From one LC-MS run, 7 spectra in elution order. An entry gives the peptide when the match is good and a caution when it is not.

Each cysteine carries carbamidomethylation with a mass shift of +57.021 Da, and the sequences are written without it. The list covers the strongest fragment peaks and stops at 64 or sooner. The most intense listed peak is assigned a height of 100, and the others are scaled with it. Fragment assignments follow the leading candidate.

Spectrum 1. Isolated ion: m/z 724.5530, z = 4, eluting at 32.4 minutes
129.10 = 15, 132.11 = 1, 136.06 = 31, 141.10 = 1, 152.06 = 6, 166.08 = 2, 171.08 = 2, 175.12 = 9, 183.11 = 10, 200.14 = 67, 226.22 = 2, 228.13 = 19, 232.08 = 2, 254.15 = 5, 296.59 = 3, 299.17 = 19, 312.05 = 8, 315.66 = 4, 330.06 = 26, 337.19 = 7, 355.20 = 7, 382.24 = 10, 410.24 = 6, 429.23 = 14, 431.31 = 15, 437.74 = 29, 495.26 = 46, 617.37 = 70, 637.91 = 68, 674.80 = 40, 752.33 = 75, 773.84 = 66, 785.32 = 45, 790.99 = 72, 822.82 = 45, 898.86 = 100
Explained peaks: 175.12 is y1; 200.14 is a2; 228.13 is b2; 254.15 is b5-NH3++; 299.17 is b3; 355.20 is internal-PGVT; 410.24 is b4-NH3; 429.23 is y7-NH3++; 431.31 is y3; 437.74 is y7++; 495.26 is y8++; 617.37 is y5; 674.80 is y11++; 773.84 is y13-H3PO4++; 822.82 is y13++
Leading candidate: NLAKPGVTS[Phospho]TSDS[Phospho]EDEDDQEGEKKR
Reliability: long shot, 30%
Alternative assignments: NLAKPGVT[Phospho]STSDS[Phospho]EDEDDQEGEKKR [long shot, 20%]; NLAKPGVTST[Phospho]SDS[Phospho]EDEDDQEGEKKR [long shot, 15%]; NLAKPGVTSTS[Phospho]DS[Phospho]EDEDDQEGEKKR [long shot, 10%]
Localization is not certain.

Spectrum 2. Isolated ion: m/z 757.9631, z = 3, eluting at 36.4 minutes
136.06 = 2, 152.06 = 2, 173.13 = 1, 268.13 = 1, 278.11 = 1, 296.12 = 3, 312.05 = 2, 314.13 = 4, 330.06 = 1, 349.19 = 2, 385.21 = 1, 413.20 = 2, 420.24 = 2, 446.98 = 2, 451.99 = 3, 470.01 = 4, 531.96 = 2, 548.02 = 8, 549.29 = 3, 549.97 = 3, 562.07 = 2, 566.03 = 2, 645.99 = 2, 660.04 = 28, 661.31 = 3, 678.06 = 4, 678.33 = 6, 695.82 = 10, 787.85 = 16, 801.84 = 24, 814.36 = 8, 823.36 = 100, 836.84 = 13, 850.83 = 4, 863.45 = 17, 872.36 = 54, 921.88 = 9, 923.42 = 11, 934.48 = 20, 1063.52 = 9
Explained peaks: 314.13 is b3-H2O; 413.20 is b4-H2O; 420.24 is y4; 549.29 is y5; 661.31 is y12++; 678.33 is y6; 695.82 is y13-H3PO4++; 836.84 is y15-H3PO4++; 863.45 is y8; 872.36 is y16-H3PO4++; 921.88 is y17-H3PO4++; 934.48 is y9; 1063.52 is y10
Leading candidate: ETTVAS[Phospho]DS[Phospho]EEEAGKEESSVK
Reliability: near certain, 99%

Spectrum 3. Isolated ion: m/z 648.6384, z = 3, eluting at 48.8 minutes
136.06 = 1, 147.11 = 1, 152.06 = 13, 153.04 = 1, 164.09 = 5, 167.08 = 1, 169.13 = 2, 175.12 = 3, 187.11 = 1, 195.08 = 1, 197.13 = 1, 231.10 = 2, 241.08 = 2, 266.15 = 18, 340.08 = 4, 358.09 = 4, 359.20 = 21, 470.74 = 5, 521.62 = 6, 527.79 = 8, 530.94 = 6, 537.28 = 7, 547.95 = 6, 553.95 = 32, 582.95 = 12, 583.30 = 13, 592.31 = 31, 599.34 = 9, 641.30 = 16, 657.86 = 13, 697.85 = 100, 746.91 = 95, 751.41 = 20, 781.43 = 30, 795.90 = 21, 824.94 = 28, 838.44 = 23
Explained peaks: 169.13 is internal-PV-CO; 175.12 is y1; 187.11 is b2; 197.13 is internal-PV; 231.10 is internal-ET; 359.20 is y3; 527.79 is y9-H3PO4++; 530.94 is y13+++; 592.31 is y10-H3PO4++; 641.30 is y10++; 795.90 is y13++
Leading candidate: VSS[Phospho]PVLETVQQRT[Phospho]PSR
Reliability: likely, 65%
Alternative assignments: VSS[Phospho]PVLET[Phospho]VQQRTPSR [long shot, 20%]
Localization is not certain.

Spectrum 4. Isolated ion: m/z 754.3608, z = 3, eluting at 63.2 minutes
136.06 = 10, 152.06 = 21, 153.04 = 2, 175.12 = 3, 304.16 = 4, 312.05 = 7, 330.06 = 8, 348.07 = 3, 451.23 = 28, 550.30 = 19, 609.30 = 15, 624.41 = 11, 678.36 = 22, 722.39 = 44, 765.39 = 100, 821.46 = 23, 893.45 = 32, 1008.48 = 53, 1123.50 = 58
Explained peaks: 175.12 is y1; 304.16 is y2; 451.23 is y3; 550.30 is y4; 609.30 is b5; 624.41 is b6-H3PO4; 678.36 is y5; 722.39 is b6; 765.39 is y6; 821.46 is b7; 893.45 is y7; 1008.48 is y8; 1123.50 is y9
Leading candidate: KTS[Phospho]LVIVESTDDQSQVFER
Reliability: toss-up, 60%
Alternative assignments: KT[Phospho]SLVIVESTDDQSQVFER [long shot, 35%]
Localization is not certain.

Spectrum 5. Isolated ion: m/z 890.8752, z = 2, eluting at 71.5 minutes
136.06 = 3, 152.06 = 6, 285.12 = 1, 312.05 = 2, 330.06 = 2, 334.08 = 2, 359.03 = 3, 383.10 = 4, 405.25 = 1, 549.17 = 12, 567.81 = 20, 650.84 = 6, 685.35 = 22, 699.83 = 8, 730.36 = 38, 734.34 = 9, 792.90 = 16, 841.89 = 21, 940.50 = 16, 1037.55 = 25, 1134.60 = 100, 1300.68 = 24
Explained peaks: 285.12 is b3-H3PO4; 383.10 is b3; 405.25 is internal-PPPL; 549.17 is b5-H3PO4; 567.81 is y10++; 650.84 is y12-H3PO4++; 699.83 is y12++; 730.36 is y6; 734.34 is y13-H3PO4++; 841.89 is prec-H3PO4++; 940.50 is y8; 1037.55 is y9; 1134.60 is y10; 1300.68 is y12-H3PO4
Leading candidate: SQS[Phospho]PS[Phospho]PPPLPEDLEK
Reliability: likely, 80%
Alternative assignments: S[Phospho]QSPS[Phospho]PPPLPEDLEK [long shot, 10%]
Localization is not certain.

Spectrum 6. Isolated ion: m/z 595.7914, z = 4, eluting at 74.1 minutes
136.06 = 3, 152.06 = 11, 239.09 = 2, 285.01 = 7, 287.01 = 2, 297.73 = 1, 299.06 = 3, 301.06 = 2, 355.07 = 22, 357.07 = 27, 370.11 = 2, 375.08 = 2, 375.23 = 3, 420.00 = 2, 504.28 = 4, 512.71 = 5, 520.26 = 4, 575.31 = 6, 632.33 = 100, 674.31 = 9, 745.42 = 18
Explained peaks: 375.23 is y3; 504.28 is y4; 512.71 is b8++; 520.26 is b9-H3PO4++; 575.31 is y5; 632.33 is y6; 674.31 is b11++; 745.42 is y7
Leading candidate: HS[Phospho]SIS[Phospho]PVRLPLNSSLGAELSR
Reliability: toss-up, 60%
Alternative assignments: HSS[Phospho]IS[Phospho]PVRLPLNSSLGAELSR [long shot, 20%]; HS[Phospho]S[Phospho]ISPVRLPLNSSLGAELSR [long shot, 5%]
Localization is not certain.

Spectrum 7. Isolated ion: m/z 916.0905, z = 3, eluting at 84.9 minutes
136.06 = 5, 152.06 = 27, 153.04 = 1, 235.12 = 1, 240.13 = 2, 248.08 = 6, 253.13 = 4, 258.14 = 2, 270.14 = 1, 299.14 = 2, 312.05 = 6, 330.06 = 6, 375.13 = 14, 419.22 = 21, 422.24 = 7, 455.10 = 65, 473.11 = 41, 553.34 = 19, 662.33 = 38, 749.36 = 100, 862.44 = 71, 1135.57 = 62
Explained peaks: 240.13 is b3-H2O; 258.14 is b3; 419.22 is y4; 553.34 is b6-H3PO4; 662.33 is y6; 749.36 is y7; 862.44 is y8; 1135.57 is y10
Leading candidate: VASIS[Phospho]LPTSCASAGTQCLISGWGNTK
Reliability: toss-up, 50%
Alternative assignments: VASISLPTSCAS[Phospho]AGTQCLISGWGNTK [long shot, 15%]; VASISLPTS[Phospho]CASAGTQCLISGWGNTK [long shot, 10%]; VASISLPT[Phospho]SCASAGTQCLISGWGNTK [long shot, 5%]
Localization is not certain.

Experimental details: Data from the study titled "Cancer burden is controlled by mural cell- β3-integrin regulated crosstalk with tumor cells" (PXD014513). The sample was prepared from Mus musculus. Sample conditions: extract: TiO2 phosphopeptide enrichment. Digestion protease: trypsin. Analysis was carried out on Q Exactive Plus.